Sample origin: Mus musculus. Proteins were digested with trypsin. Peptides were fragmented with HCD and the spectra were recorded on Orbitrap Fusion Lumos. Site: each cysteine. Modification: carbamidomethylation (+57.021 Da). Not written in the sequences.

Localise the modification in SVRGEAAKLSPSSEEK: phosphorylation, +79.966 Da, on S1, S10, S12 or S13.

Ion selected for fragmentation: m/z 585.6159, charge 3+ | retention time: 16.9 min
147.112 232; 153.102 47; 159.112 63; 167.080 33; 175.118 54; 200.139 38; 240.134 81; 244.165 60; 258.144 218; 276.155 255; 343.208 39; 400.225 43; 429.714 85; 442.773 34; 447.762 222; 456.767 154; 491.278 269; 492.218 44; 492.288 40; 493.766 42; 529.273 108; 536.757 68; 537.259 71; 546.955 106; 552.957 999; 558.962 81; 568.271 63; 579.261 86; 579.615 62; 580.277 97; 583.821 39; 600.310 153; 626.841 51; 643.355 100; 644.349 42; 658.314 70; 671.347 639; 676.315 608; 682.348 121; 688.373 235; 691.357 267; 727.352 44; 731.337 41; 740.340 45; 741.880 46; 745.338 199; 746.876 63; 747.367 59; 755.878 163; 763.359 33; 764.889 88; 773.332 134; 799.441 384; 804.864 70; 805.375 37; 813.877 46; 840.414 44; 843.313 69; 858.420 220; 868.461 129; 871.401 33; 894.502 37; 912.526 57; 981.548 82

SVRGEAAKLS(+79.97)PSSEEK, modified at S10. Judged by y5 at 579.261 and y6 at 676.315, the fit is to S10 and not to S12. Localization to S10 is in line with y5 at 579.261 and y6 at 676.315; localization to S13 is not. The ion evidence from b9^2 at 456.767, b7 at 671.347 and b8 at 799.441 matches a modified S10 and not a modification on S1.

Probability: 99%
Labelled peaks: 147.112 = y1; 276.155 = y2; 579.261 = y5; 676.315 = y6; 843.313 = y7; 343.208 = b3; 400.225 = b4; 529.273 = b5; 600.310 = b6; 671.347 = b7; 799.441 = b8; 912.526 = b9; 456.767 = b9^2; 740.340 = b14^2; 804.864 = b15^2; 258.144 = y2-H2O; 745.338 = y7-H3PO4; 858.420 = y8-H3PO4; 429.714 = y8-H3PO4^2; 447.762 = b9-H2O^2; 981.548 = b10-H3PO4; 491.278 = b10-H3PO4^2; 580.277 = b11-NH3^2; 626.841 = b13-H3PO4^2; 691.357 = b14-H3PO4^2; 731.337 = b14-H2O^2; 755.878 = b15-H3PO4^2; 159.112 = a2; 643.355 = a7; 552.957 = p-H3PO4^3; 579.615 = p-H2O^3; 200.139 = int(AK)